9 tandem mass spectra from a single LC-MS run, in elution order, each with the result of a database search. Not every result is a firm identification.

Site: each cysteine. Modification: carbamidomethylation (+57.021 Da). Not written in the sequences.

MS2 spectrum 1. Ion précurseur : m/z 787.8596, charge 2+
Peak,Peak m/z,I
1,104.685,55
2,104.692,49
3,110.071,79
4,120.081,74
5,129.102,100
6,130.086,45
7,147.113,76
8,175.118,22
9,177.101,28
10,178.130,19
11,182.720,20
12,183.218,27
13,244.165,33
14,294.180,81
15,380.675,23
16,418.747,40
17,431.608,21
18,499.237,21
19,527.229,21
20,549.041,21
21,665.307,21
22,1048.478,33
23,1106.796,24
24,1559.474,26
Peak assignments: 110.071 [Imm-H] | 120.081 [Imm-F] | 129.102 [y1-H2O] | 130.086 [y1-NH3] | 147.113 [y1] | 177.101 [a2] | 294.180 [y2] | 499.237 [a5] | 527.229 [b5] | 1048.478 [y8]
Proposed peptide: GFNAHHQCETVFK (prob. 75%)

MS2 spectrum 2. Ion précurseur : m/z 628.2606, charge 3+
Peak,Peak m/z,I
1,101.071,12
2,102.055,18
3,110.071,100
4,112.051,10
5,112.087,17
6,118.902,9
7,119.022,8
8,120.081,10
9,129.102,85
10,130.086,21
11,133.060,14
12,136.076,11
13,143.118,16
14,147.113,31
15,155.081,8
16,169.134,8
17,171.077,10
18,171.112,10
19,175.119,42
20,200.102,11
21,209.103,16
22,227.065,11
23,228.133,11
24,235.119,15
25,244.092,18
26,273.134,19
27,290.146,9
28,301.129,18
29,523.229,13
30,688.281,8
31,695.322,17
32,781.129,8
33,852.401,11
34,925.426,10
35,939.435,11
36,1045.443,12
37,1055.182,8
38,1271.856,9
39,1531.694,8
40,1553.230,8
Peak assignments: no ion series assigned
Proposed peptide: unassigned

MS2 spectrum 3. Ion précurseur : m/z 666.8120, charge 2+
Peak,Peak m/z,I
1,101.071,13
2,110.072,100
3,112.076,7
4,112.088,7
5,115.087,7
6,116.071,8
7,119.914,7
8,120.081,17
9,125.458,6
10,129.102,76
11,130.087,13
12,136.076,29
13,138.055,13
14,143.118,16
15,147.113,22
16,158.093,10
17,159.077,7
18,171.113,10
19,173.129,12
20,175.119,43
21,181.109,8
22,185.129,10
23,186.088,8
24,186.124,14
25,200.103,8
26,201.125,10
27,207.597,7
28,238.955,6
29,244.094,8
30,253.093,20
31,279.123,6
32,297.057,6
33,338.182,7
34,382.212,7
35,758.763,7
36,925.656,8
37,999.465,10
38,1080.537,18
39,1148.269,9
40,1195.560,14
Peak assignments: 110.072 [Imm-H] | 112.088 [Imm-R-NH3] | 136.076 [Imm-Y] | 158.093 [y1-NH3] | 175.119 [y1] | 253.093 [b2] | 1080.537 [y9] | 1195.560 [y10]
Proposed peptide: HDATINYEVDR (prob. 70%)

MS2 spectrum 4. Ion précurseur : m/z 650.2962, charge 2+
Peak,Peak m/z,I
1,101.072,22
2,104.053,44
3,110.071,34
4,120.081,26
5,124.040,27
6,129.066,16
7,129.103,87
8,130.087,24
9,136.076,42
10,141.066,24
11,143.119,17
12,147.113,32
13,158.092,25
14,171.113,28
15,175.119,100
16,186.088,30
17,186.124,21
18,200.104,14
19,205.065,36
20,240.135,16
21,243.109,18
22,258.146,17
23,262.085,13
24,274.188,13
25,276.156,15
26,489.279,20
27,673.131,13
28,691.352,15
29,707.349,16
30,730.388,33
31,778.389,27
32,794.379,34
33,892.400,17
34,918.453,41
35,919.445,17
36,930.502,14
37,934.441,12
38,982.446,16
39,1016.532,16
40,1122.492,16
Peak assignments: no ion series assigned
Proposed peptide: unidentified

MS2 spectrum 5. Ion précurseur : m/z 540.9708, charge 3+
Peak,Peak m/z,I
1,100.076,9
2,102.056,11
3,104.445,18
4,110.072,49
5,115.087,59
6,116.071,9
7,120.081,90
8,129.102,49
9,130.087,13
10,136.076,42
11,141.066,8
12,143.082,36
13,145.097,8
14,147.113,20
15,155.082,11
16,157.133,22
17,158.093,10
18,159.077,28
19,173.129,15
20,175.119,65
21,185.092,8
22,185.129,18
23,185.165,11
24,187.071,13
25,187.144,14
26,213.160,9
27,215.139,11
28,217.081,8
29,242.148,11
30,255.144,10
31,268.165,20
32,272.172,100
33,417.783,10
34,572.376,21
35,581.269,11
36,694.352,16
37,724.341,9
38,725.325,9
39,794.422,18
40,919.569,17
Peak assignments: 102.056 [Imm-E] | 110.072 [Imm-H] | 115.087 [a2] | 129.102 [y1-H2O] | 130.087 [y1-NH3] | 143.082 [b2] | 147.113 [y1] | 572.376 [y5] | 919.569 [y8]
Proposed peptide: AADTTLEPHLPSLKK (prob. 85%)

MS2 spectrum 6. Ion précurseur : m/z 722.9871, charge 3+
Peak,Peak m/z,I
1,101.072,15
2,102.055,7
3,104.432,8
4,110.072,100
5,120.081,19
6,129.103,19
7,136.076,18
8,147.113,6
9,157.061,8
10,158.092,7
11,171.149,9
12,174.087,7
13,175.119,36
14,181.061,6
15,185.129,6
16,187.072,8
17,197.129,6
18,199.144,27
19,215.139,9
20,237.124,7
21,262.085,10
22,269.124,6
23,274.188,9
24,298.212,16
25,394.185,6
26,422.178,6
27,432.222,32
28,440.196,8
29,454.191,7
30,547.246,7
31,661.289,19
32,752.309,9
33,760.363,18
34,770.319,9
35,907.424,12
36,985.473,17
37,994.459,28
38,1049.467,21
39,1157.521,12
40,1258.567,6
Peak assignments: no ion series assigned
Proposed peptide: no reliable match

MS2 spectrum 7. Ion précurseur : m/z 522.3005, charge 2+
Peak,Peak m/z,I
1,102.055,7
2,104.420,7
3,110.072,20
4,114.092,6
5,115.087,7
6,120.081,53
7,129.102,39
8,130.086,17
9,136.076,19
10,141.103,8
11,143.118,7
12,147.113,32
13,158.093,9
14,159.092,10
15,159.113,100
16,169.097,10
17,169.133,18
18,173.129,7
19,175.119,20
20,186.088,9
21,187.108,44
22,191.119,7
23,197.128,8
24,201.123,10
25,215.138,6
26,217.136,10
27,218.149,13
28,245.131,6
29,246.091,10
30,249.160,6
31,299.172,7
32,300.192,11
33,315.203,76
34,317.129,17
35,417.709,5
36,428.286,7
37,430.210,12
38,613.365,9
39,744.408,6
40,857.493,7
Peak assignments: 102.055 [Imm-E] | 158.093 [y1-NH3] | 159.113 [a2] | 169.097 [b2-H2O] | 175.119 [y1] | 187.108 [b2] | 300.192 [b3] | 744.408 [y6] | 857.493 [y7]
Proposed peptide: VSLRGELNR (prob. 25%)

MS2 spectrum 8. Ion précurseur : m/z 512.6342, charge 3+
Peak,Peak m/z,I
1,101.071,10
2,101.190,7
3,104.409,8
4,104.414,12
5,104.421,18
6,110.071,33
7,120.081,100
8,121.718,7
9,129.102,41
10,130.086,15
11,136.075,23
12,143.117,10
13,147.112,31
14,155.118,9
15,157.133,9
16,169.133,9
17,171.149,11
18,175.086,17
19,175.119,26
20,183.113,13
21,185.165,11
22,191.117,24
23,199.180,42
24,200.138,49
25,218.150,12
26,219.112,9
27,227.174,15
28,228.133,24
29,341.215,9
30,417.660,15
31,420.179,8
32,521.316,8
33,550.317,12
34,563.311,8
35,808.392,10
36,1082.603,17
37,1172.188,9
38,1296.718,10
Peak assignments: 110.071 [Imm-H] | 129.102 [y1-H2O] | 130.086 [y1-NH3] | 147.112 [y1] | 199.180 [a2] | 200.138 [y2-H2O] | 218.150 [y2] | 227.174 [b2] | 341.215 [b3] | 1082.603 [y12]
Proposed peptide: IINIASAHGLVASAAK (prob. 85%)

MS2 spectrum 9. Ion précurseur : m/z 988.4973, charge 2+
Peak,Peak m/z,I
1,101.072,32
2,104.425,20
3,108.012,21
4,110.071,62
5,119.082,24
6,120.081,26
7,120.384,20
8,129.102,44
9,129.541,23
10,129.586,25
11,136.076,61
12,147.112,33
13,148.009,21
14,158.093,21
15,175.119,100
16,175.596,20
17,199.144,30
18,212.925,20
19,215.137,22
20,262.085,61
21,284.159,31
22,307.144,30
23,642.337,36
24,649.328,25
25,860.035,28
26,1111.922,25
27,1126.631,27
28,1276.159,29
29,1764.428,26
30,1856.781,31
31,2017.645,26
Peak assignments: no ion series assigned
Proposed peptide: no reliable match

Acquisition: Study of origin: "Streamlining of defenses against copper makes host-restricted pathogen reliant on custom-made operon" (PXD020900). Sample origin: Bordetella bronchiseptica. Experimental condition: material: cells; medium: Stainer-Scholte medium. Proteolytic enzyme: trypsin. Measured on Q Exactive.